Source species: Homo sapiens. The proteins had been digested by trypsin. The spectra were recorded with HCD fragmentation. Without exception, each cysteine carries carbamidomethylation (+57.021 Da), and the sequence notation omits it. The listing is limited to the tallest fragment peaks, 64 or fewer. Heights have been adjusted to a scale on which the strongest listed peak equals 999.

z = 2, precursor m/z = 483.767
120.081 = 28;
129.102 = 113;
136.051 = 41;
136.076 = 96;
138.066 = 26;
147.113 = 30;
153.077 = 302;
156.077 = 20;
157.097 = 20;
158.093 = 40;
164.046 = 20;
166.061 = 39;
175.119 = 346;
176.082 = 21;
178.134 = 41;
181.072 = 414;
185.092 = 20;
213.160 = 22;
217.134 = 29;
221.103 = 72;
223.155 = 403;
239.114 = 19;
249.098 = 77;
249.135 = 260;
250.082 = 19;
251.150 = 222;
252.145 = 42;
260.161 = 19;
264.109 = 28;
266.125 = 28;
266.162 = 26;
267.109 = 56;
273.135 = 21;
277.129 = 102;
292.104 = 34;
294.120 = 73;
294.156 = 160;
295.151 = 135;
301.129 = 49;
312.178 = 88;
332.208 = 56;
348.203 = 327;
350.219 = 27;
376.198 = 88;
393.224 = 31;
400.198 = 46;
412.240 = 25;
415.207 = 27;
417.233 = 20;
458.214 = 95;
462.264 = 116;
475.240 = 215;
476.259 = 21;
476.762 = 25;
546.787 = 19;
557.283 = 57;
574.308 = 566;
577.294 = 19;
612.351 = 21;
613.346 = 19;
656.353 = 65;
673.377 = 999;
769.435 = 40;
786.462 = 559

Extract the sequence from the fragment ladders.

A precursor at m/z 483.767 with charge 2+ means a neutral mass of 965.519 Da.

The y ions, taken from the C-terminus, build up from water plus a proton (19.018):
y1 175.119: +156.101 = R
y2 312.178: +137.059 = H
y3 475.240: +163.062 = Y
y4 574.308: +99.068 = V
y5 673.377: +99.069 = V
y6 786.462: +113.085 = L/I
How far from the last y ion to MH+? 180.06 = H with the terminal +43.01

b-ion series, N-terminus onward, starting at 1.007 (a proton):
b1 181.072: +180.065 = H with the terminal +43.01
b2 294.156: +113.084 = L/I
b3 393.224: +99.068 = V

Assigned peptide [Carbamyl]-HIVVYHR, theoretical mass 965.520 Da. The ladders do not distinguish L from I.

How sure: 99%
Matched peaks:
* 136.076 = imm Y
* 153.077 = a1
* 158.093 = y1-NH3
* 175.119 = y1
* 181.072 = b1
* 213.160 = int IV
* 266.162 = a2
* 273.135 = int YH-CO
* 294.156 = b2
* 295.151 = y2-NH3
* 301.129 = int YH
* 312.178 = y2
* 393.224 = b3
* 400.198 = int VYH
* 458.214 = y3-NH3
* 475.240 = y3
* 557.283 = y4-NH3
* 574.308 = y4
* 656.353 = y5-NH3
* 673.377 = y5
* 769.435 = y6-NH3
* 786.462 = y6